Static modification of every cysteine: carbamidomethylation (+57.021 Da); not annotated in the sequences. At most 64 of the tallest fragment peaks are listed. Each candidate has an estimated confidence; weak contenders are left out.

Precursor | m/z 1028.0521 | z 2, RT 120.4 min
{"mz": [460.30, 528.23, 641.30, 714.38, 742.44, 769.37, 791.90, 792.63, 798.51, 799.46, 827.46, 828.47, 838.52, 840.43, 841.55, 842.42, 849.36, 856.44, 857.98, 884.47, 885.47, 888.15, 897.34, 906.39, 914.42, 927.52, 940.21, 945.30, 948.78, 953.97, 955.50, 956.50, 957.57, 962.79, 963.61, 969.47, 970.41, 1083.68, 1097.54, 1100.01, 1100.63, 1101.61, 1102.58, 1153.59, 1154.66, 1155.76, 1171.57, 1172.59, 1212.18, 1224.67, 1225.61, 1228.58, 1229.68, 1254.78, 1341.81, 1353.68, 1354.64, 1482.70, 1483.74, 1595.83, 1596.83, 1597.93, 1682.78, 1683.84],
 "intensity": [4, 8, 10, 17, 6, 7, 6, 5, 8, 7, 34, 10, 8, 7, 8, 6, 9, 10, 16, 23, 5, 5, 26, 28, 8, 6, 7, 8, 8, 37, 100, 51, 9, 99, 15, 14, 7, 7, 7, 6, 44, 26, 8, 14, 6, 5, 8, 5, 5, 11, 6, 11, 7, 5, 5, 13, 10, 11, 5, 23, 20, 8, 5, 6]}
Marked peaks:
- 460.30: y_4
- 714.38: b_6
- 798.51: b_15++
- 827.46: b_7
- 828.47: b_7 M+1
- 856.44: a_8
- 884.47: b_8
- 927.52: a_9
- 955.50: b_9
- 956.50: b_9 M+1
- 962.79: b_18++
- 1083.68: y_10-NH3
- 1100.63: y_10
- 1101.61: y_10 M+1
- 1153.59: b_11
- 1171.57: y_11
- 1172.59: y_11 M+1
- 1224.67: b_12
- 1225.61: b_12 M+1
- 1228.58: y_12
- 1229.68: y_12 M+1
- 1341.81: y_13
- 1353.68: b_13
- 1354.64: b_13 M+1
- 1482.70: b_14
- 1483.74: b_14 M+1
- 1595.83: b_15
- 1596.83: b_15 M+1
- 1682.78: b_16
- 1683.84: b_16 M+1
Peptide: DILSERIGAPTAEEISQLL
Chance of being right: 99%
Calculated mass: 2054.0895 Da; Mass error: +0.0 ppm; Bond coverage: 11 of 18; Protein match: Probable importin subunit beta-4 (kap123, O60100); Protein positions: 610-628; Protein's organism: Schizosaccharomyces pombe; Residues whose order the peaks leave open: D1-R6, P10-T11, Q17-L18

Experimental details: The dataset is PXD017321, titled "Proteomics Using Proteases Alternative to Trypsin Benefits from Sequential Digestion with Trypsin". The sample was prepared from Schizosaccharomyces pombe OY26. Recorded for this sample: strain: oy26; material: whole cell lysate; extract: in-gel digest with AspN. The proteins underwent Asp-N digestion. Instrument: LTQ Orbitrap Elite, CID. Low-resolution MS/MS; allow 0.5 m/z on fragment masses.